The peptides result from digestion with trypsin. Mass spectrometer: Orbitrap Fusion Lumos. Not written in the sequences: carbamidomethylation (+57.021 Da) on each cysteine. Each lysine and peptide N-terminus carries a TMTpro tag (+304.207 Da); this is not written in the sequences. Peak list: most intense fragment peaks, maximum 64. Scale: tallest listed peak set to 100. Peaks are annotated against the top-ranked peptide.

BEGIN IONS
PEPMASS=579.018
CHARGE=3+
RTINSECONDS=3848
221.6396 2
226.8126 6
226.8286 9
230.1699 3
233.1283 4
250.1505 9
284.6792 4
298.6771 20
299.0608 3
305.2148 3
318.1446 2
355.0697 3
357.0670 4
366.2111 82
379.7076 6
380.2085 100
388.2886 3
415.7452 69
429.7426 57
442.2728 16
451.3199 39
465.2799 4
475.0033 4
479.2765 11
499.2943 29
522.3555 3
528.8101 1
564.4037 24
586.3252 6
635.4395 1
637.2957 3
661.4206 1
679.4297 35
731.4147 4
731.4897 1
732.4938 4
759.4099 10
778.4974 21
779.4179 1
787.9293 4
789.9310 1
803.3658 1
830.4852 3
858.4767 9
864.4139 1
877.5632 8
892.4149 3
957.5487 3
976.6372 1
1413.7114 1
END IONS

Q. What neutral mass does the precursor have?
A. The m/z less the proton mass (1.00728), all multiplied by 3, is 1734.032 Da.

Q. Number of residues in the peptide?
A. Peptide length = 10 residues.

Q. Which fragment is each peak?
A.
* 451.3199 = y1 +K
* 564.4037 = y2 +I
* 679.4297 = y3 +D
* 778.4974 = y4 +V
* 877.5632 = y5 +V
* 976.6372 = y6 +V
* 442.2728 = b1 +H
* 221.6396 = b1^2
* 499.2943 = b2 +G
* 250.1505 = b2^2
* 298.6771 = b3^2 +P
* 759.4099 = b4 +Y
* 380.2085 = b4^2
* 858.4767 = b5 +V
* 429.7426 = b5^2
* 957.5487 = b6 +V
* 479.2765 = b6^2
* 528.8101 = b7^2 +V
* 586.3252 = b8^2 +D
* 661.4206 = y3-H2O
* 731.4147 = a4
* 830.4852 = a5
* 318.1446 = int(GPY)
* 305.2148 = whole tag

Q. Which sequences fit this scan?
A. HGPYVVVDIK (0.99)
Likely interfering peptide: CDGPSALPLAK, charge 3, m/z 579.67; its peaks: y2 522.3555, y3 635.4395, b3 637.2957, y4 732.4938, b6 892.4149